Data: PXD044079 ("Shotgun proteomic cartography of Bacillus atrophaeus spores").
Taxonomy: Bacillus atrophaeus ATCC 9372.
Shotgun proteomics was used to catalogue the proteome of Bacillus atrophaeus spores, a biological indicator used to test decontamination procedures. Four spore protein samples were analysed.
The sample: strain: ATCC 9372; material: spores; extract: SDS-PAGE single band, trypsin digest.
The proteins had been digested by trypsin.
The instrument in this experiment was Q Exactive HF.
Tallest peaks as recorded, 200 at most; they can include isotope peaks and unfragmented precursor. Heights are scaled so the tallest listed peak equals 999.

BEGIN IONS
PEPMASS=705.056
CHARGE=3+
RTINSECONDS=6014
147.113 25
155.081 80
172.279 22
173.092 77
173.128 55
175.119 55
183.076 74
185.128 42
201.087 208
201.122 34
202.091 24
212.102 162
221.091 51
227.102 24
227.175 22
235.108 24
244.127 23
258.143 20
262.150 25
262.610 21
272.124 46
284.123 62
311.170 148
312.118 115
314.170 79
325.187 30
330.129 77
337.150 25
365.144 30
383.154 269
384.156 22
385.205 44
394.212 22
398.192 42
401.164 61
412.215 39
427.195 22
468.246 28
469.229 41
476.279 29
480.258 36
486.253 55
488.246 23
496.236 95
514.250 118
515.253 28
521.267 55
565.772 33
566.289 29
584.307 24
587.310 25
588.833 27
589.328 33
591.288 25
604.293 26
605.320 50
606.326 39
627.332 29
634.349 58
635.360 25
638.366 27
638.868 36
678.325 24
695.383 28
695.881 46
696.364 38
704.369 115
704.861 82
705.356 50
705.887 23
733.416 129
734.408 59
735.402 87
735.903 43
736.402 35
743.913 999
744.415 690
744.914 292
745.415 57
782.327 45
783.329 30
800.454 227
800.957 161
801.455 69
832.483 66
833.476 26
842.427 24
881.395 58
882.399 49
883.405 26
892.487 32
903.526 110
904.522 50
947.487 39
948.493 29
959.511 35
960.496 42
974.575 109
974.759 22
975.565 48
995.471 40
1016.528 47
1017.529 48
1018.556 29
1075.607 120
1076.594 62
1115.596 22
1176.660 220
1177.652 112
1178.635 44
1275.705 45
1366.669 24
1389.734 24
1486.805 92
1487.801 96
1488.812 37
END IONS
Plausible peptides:
#1 EAEALIPNVTTAAVKETISR (99%)
Modified residues: none; Elemental formula: C91H157N25O32; Calculated mass: 2112.1426 Da; Explained intensity: 73%; Bond coverage: 17 of 19; Organism: Bacillus atrophaeus; Observed mass: 2112.146 Da; Order not fixed by the main ion series: E1-A2, T17-I18
Assignments:
a2 173.092
internal VT-CO 173.128
y1 175.119
b2-H2O 183.076
internal AL 185.128
b2 201.087
internal VT 201.122
b2 iso1 202.091
internal PN 212.102
internal LI 227.175
internal TAA 244.127
internal KE 258.143
y2 262.150
internal AEA 272.124
internal PNV 311.170
b3-H2O 312.118
internal EAL 314.170
internal IPN 325.187
b3 330.129
b4-H2O 383.154
b4-H2O iso1 384.156
internal AEAL 385.205
b4 401.164
internal PNVT 412.215
y4 476.279
a5 486.253
b5-H2O 496.236
b5 514.250
b5 iso1 515.253
y5-H2O 587.310
y11^2+ 588.833
y5 605.320
y5 iso1 606.326
b6 627.332
y12^2+ 638.366
y12^2+ iso1 638.868
y13^2+ 695.383
y13^2+ iso1 695.881
y6 733.416
y14-NH3^2+ 735.402
y14-NH3^2+ iso1 735.903
y14-NH3^2+ iso2 736.402
y14^2+ 743.913
y14^2+ iso1 744.415
y14^2+ iso2 744.914
y14^2+ iso3 745.415
y15^2+ 800.454
y15^2+ iso1 800.957
y15^2+ iso2 801.455
y7 832.483
y8 903.526
y8 iso1 904.522
y9 974.575
y10 1075.607
y11 1176.660
y12 1275.705
y14 1486.805
y14 iso1 1487.801
y14 iso2 1488.812